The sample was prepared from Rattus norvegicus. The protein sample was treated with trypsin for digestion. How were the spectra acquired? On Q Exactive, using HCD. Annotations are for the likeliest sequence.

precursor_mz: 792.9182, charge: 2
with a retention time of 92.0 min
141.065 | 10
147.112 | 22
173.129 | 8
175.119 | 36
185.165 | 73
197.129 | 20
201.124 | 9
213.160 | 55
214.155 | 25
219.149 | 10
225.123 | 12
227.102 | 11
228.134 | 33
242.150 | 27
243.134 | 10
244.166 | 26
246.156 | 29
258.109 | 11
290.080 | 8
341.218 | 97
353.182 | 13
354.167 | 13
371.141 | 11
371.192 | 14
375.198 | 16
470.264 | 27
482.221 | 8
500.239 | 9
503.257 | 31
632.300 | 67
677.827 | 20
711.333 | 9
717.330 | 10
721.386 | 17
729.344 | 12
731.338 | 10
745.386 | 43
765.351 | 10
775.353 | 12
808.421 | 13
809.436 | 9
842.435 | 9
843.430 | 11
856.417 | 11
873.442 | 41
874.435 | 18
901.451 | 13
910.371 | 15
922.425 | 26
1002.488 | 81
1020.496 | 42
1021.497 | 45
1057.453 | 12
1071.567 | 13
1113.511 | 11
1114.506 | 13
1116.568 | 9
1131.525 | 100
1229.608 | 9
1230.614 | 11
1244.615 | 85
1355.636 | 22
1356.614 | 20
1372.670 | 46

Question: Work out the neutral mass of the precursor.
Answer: Using (m/z − 1.00728) × 2, the mass is 1583.822 Da.

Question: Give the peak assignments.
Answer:
175.119 y1
185.165 a2
213.160 b2
214.155 int. QL-CO
225.123 int. LE-H2O
228.134 int. VQ
242.150 int. QL
243.134 int. LE
246.156 y2
258.109 int. EQ
341.218 b3
353.182 int. QLE-H2O
371.192 int. QLE
375.198 y3
470.264 int. VQLE
503.257 y4
632.300 y5
677.827 y11-H2O++
745.386 y6
856.417 y7-NH3
873.442 y7
1002.488 y8
1113.511 y9-H2O
1114.506 y9-NH3
1131.525 y9
1244.615 y10
1355.636 y11-NH3
1372.670 y11

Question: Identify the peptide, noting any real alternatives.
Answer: IVQLEEQIEQEAR - 99%

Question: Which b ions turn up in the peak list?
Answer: b2 and b3.

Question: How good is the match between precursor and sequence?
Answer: The deviation from the calculated m/z of 792.9150 is +4.0 ppm.

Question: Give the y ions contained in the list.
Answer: y1, y2, y3, y4, y5, y6, y7, y8, y9, y10 and y11.

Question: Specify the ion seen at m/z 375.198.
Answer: At m/z 375.198 the ion is y3, which denotes the last 3 residues (EAR), charge 1+.